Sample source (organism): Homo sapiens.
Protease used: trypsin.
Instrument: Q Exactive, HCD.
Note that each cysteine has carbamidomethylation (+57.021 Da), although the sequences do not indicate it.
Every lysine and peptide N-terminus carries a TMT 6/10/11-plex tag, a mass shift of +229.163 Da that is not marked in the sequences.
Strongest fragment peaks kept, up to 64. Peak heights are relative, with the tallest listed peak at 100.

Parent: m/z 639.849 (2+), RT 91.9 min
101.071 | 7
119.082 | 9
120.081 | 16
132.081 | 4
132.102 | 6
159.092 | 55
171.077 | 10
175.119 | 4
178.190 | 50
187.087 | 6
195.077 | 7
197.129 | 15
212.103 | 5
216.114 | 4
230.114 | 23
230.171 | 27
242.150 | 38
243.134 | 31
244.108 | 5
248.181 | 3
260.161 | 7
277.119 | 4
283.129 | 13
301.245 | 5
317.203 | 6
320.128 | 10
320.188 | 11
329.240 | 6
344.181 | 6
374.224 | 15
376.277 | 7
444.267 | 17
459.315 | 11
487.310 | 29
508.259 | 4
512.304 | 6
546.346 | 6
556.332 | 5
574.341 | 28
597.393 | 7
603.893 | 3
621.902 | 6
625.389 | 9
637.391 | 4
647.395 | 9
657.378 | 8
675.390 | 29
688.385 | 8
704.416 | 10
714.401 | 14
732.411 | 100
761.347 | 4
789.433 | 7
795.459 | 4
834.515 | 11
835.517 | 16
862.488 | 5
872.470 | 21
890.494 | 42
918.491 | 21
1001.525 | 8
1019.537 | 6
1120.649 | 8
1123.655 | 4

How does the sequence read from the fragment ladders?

Precursor (2+) at m/z 639.849: neutral mass 1277.683 Da.

Take a proton (1.007) as the start and read the b series from the N-terminus:
b1 317.203: +316.196 = S with the terminal +229.16
b2 374.224: +57.021 = G
b3 487.310: +113.086 = L/I
b4 574.341: +87.031 = S
b5 675.390: +101.049 = T
b6 732.411: +57.021 = G
b7 918.491: +186.080 = W
b8 1019.537: +101.046 = T
Remaining mass between the last b ion and MH+ - H2O: 241.14 = perhaps L/I + Q (order unknown)

Partial sequence: SGLSTGWT[gap 241.14]. Read L as L or I.

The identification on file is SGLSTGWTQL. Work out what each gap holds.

241.14 = QL (calculated 241.143)
Whole peptide: calculated 1277.682 Da, measured 1277.683.

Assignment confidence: 99%
Ion assignments: 132.10 = y1, 260.16 = y2, 317.20 = b1, 374.22 = b2, 487.31 = b3, 574.34 = b4, 675.39 = b5, 732.41 = b6, 918.49 = b7, 1019.54 = b8, 242.15 = y2-H2O, 243.13 = y2-NH3, 344.18 = y3-NH3, 556.33 = b4-H2O, 657.38 = b5-H2O, 714.40 = b6-H2O, 1001.53 = b8-H2O, 459.32 = a3, 546.35 = a4, 647.40 = a5, 704.42 = a6, 890.49 = a7, 212.10 = internal TQ-H2O, 216.11 = internal GW-CO, 230.11 = internal TQ, 244.11 = internal GW, 101.07 = Q immonium, 159.09 = W immonium, 230.17 = whole tag